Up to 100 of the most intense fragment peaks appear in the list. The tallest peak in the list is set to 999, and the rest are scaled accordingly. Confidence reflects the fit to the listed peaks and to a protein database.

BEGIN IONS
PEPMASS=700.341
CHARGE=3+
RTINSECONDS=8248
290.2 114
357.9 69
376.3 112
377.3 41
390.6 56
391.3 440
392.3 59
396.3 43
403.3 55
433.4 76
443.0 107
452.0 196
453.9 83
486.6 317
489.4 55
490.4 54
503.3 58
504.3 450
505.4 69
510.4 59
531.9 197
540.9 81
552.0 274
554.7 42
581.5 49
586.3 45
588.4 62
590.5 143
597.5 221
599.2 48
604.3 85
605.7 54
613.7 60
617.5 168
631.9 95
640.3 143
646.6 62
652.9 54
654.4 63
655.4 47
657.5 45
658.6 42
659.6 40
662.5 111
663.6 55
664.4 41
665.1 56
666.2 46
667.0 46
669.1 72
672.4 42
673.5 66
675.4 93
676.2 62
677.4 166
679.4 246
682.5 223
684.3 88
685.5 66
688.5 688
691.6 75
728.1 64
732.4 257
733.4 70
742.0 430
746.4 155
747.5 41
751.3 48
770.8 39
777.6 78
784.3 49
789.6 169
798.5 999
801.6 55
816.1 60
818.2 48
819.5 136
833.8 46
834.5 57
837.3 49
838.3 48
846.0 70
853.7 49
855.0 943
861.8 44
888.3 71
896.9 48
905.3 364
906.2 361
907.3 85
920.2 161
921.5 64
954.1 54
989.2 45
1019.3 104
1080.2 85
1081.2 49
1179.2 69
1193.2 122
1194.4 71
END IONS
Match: (+229.16)-C(+57.02)LTQSTC(+57.02)LC(+57.02)ELLTDR
Reliability: 0.99
Mods: a TMT 6/10/11-plex tag on the N-terminus, carbamidomethylation on C1, carbamidomethylation on C7 and carbamidomethylation on C9
Calculated monoisotopic mass: 2098.0060 Da
Intensity explained: 49%
Cleavages seen: 12 of 14
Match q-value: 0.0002
Species: Homo sapiens
Neutral mass: 2098.001 Da
Ion assignments: b11++ 798.5; b12++ 855.0; y4+ 504.3; y3+ 391.3; b10++ 742.0; b13++ 905.3; b4+ 732.4; b8++ 597.5; b7-H2O++ 531.9; b11-H2O++ 789.6; y5+ 617.5; b9++ 677.4; y6+ 746.4; y9++ 590.5; b5+ 819.5; y2+ 290.2; y10-H2O++ 631.9; y11-H2O++ 675.4; y11++ 684.3; b3+ 604.3; y7++ 453.9; b7++ 540.9; b4+ iso1 733.4; y4+ iso1 505.4; y8++ 510.4; y3+ iso1 392.3; b2+ 503.3; y6+ iso1 747.5

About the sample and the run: Sample from Homo sapiens. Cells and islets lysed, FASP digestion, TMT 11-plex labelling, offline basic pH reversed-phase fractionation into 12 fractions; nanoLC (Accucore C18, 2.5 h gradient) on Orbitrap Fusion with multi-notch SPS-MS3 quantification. The sample: run type: fraction series; material: hiPSC-derived pancreatic endocrine cells and adult pancreatic islets (mixed in TMT pool); extract: basic pH reversed-phase peptide fraction. The proteins had been digested by trypsin. Setup: Orbitrap Fusion, CID. Low-resolution MS/MS; allow 0.5 m/z on fragment masses.